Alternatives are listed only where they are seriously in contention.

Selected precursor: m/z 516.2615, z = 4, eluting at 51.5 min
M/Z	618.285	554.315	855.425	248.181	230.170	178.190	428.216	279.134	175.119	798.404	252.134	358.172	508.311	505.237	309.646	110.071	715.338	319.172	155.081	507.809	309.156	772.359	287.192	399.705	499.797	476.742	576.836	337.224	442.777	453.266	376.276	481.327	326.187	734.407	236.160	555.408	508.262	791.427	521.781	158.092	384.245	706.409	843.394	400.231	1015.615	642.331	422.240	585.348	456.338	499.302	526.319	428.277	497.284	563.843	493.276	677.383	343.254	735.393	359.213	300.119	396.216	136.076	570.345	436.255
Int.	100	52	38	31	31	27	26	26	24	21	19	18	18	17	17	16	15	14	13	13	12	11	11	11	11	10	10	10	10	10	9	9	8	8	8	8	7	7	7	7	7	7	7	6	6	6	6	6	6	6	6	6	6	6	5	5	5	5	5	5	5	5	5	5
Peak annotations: y1 at 175.119; y3 at 319.172; y5 at 505.237; y6 at 618.285; y6(2+) at 309.646; y7 at 715.338; y7(2+) at 358.172; y8 at 772.359; y9 at 843.394; b1 at 287.192; b2 at 384.245; b4 at 554.315; b6 at 798.404; b7 at 855.425; y1-NH3 at 158.092; b6-CH4SO at 734.407; b7-CH4SO at 791.427; a4 at 526.319; int. GP at 155.081; int. GPP at 252.134; int. P(ox)GE at 300.119; int. GPPG at 309.156; int. PPGLA at 436.255; int. PPGLAG at 493.276; whole tag at 230.170
What it could be:
* (tmt)-GPP(ox)GPM(ox)GPPGLAGPP(ox)GESGR	65%
* (tmt)-GPP(ox)GP(ox)MGPPGLAGPP(ox)GESGR	10%
Positional isomers that this scan does not fully resolve.

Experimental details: Derived from Homo sapiens. The proteins were cleaved with trypsin. The measurements used Q Exactive as the mass spectrometer and HCD for fragmentation.